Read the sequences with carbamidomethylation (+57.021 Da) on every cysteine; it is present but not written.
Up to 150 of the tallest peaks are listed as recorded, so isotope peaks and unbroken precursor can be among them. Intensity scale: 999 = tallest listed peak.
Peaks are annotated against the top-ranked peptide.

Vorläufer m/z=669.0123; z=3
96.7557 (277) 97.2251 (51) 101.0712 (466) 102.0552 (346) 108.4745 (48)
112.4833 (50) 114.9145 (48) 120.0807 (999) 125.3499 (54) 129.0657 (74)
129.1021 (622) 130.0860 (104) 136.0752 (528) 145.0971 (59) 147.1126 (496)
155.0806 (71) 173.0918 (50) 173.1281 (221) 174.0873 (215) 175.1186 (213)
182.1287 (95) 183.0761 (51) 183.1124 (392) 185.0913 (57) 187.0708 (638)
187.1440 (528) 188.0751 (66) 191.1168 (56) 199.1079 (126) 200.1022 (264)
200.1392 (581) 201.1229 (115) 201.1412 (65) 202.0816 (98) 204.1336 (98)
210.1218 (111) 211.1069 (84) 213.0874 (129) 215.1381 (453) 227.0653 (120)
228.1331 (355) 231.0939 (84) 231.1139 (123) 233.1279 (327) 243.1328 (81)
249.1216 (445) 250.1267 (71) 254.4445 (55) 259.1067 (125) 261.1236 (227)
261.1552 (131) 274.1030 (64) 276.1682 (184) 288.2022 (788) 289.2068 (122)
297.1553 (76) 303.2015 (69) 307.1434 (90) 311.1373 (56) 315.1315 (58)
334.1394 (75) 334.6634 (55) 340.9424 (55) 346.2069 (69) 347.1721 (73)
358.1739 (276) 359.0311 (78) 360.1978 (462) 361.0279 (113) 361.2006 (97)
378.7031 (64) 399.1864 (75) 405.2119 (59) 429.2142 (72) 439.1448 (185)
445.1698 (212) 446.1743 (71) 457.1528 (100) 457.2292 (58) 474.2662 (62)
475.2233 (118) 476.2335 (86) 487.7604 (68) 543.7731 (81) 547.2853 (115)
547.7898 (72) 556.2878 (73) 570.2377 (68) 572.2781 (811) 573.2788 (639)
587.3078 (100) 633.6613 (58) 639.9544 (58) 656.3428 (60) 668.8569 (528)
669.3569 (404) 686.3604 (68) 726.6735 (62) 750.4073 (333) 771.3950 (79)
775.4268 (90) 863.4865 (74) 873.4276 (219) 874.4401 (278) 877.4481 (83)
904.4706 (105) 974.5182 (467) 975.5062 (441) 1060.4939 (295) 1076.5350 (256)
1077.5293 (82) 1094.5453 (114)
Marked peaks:
101.0712: a(1)
102.0552: E immonium
120.0807: F immonium
129.1021: y(1)-H2O
130.0860: y(1)-NH3
147.1126: y(1)
200.1392: a(2)
201.1412: a(2) M+1
204.1336: y(2)
210.1218: b(2)-H2O
211.1069: b(2)-NH3
228.1331: b(2)
303.2015: y(3)
347.1721: FAQ internal
358.1739: b(3)-NH3
429.2142: b(4)-NH3
487.7604: y(9)++
556.2878: b(5)-H2O
656.3428: b(6)-NH3
771.3950: y(14)-H2O++
974.5182: y(9)
ID: QVFAQVTEQPDTKTEVGK, 0.90
Mods: none
Calculated monoisotopic mass: 2004.0164 Da
Matched intensity: 26%
Cleavages seen: 5 of 17
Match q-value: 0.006
Measured neutral mass: 2004.015 Da

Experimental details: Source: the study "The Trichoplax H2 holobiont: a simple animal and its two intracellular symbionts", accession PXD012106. Material from Trichoplax sp. H2 was analysed. Conditions of this sample: material: whole animals. Digest: trypsin. Data were collected with HCD fragmentation on Q Exactive.